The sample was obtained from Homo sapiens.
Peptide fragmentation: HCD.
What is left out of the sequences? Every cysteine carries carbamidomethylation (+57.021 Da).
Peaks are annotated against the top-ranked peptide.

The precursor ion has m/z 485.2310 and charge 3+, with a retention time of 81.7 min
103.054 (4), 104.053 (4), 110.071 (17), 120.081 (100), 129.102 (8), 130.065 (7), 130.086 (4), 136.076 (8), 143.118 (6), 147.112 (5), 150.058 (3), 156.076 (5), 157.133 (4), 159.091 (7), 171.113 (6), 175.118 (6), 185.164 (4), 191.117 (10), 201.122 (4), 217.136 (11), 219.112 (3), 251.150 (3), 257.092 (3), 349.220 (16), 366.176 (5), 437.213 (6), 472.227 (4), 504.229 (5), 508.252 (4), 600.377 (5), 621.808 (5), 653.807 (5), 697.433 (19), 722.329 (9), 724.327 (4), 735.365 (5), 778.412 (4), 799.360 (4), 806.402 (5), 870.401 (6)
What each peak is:
147.112  y1 +K
799.360  y6
870.401  y7 +A
504.229  y8^2+ +H
653.807  y11^2+ +ADL
219.112  b2 +FA
129.102  y1-H2O
130.086  y1-NH3
735.365  y6-CH4SO
806.402  y7-CH4SO
621.808  y11-CH4SO^2+
191.117  a2
251.150  LH internal
366.176  DLH internal
437.213  ADLH internal
104.053  immonium M
110.071  immonium H
120.081  immonium F
136.076  immonium Y
Top candidate: FADLHAYLDNM(ox)K, near certain, 99%
Modifications: oxidation on M11
Monoisotopic mass: 1452.6708 Da
Matched intensity: 61%
Protein: Tyrosine--tRNA ligase, cytoplasmic (YARS1, P54577)
Residues: 73-84
Residues whose order the peaks leave open: D3-L4, Y7-M11